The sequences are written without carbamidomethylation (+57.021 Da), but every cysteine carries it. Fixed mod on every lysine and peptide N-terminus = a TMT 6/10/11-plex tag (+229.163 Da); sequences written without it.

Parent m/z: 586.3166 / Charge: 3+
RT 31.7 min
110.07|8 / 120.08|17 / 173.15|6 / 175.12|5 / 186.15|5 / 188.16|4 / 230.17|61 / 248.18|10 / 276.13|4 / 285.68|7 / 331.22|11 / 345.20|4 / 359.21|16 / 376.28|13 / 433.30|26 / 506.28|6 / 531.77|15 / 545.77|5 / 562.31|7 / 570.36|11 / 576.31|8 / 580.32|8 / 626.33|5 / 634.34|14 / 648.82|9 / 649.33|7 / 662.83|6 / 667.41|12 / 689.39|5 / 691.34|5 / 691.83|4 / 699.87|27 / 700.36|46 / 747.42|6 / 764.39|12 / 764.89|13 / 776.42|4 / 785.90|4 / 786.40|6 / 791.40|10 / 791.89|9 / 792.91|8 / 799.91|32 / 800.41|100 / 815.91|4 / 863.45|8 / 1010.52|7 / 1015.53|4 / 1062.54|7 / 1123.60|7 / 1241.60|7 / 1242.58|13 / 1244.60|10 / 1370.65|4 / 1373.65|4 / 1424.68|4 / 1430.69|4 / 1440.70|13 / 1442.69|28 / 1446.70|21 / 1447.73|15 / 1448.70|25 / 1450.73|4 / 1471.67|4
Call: not identified
Observed mass: 1755.928 Da

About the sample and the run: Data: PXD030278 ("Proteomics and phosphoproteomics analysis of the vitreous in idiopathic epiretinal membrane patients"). The specimen is from Homo sapiens. The sample: material: vitreous humor. The proteins underwent trypsin digestion. Note that the data were acquired on Orbitrap Exploris 480 with HCD fragmentation.